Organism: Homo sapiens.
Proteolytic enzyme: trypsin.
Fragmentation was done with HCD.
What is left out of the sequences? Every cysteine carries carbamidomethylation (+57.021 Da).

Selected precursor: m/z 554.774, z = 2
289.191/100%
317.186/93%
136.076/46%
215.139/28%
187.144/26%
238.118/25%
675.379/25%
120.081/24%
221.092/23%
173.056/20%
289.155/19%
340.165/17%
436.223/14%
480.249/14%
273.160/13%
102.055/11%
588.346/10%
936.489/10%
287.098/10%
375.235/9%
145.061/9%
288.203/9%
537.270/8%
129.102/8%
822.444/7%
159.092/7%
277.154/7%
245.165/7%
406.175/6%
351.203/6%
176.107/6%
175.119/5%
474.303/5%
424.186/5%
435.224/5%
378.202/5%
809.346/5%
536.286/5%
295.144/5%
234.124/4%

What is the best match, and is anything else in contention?
[Carbamyl]-ENFSNVSLR (firm, 99%)

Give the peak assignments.
675.379: y6; 120.081: imm. F; 173.056: b1; 102.055: imm. E; 588.346: y5; 936.489: y8; 287.098: b2; 375.235: y3; 145.061: a1; 288.203: y2; 822.444: y7; 406.175: a3; 175.119: y1; 474.303: y4

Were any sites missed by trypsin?
No.